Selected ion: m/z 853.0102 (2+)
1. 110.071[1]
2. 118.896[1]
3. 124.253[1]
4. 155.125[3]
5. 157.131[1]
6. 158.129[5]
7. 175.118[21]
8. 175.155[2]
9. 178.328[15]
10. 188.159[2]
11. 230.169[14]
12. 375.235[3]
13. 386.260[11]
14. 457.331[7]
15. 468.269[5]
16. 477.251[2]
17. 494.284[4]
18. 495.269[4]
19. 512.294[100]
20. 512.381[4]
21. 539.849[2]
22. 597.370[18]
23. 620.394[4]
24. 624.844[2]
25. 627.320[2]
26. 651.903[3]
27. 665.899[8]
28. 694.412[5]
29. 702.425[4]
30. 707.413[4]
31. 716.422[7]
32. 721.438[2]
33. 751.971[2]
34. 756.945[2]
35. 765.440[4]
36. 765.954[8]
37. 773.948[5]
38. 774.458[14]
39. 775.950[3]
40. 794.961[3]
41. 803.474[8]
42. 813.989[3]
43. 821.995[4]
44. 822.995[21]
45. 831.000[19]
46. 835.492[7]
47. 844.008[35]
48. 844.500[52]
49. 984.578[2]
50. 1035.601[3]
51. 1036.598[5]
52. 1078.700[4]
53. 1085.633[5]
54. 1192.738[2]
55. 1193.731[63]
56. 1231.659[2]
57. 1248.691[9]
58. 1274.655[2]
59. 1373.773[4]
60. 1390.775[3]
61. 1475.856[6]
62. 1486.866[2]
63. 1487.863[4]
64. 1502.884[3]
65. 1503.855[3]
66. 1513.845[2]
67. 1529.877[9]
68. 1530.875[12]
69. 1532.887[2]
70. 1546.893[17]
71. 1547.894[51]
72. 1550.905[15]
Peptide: VK[+229.1629]YTK[+229.1629]DHTVR (high, 99%)
Modifications: a TMT 6/10/11-plex tag on K2 and a TMT 6/10/11-plex tag on K5
Calculated monoisotopic mass: 1704.0088 Da
Share of listed intensity explained: 59%
Backbone bonds with an ion: 9 of 9
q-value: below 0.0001
Species: Homo sapiens
Fragment annotation:
- imm(H), 110.071
- y1, 175.118
- intact tag, 230.169
- y3, 375.235
- b2, 457.331
- y4-H2O, 494.284
- y4-NH3, 495.269
- y4, 512.294
- b5 2+, 539.849
- b6 2+, 597.370
- b3, 620.394
- y8 2+, 624.844
- y5, 627.320
- b7 2+, 665.899
- b8-H2O 2+, 707.413
- b8 2+, 716.422
- b4, 721.438
- b9-H2O 2+, 756.945
- b9 2+, 765.954
- y9-NH3 2+, 794.961
- y9 2+, 803.474
- parent-H2O 2+, 844.008
- parent-NH3 2+, 844.500
- y6, 984.578
- b5, 1078.700
- y7, 1085.633
- b6, 1193.731
- y8-NH3, 1231.659
- y8, 1248.691
- b9, 1530.875

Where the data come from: This sample is of Homo sapiens origin. Digestion protease: trypsin. Instrument = Orbitrap Fusion Lumos; fragmentation = HCD.